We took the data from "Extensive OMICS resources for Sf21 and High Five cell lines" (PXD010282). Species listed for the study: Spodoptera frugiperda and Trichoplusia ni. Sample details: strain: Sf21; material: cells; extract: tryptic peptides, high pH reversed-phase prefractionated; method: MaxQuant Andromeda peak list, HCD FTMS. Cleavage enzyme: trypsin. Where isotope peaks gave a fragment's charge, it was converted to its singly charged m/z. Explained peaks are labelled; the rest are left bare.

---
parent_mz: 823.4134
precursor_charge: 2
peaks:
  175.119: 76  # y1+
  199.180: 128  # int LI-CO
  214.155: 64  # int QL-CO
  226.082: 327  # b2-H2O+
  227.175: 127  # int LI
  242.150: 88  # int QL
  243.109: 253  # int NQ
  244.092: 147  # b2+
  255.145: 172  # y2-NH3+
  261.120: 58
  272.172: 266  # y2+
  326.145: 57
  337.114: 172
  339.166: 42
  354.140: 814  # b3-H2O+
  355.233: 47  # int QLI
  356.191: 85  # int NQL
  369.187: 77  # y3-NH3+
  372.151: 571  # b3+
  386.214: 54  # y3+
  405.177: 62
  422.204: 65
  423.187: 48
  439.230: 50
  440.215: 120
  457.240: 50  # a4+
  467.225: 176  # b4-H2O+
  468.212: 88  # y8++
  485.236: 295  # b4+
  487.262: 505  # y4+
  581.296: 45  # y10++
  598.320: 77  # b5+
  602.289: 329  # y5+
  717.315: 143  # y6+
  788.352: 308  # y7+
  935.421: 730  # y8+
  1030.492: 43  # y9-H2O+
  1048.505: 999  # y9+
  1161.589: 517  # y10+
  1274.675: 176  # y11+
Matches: {"ENQLIIFADDTNPR": "confident"}
Modifications: none | Calculated mass: 1644.8107 Da | Precursor error: +0.9 ppm | Bond coverage: 12 of 13 | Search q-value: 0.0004 | Measured neutral mass: 1644.812 Da | Order not fixed by the main ion series: E1-N2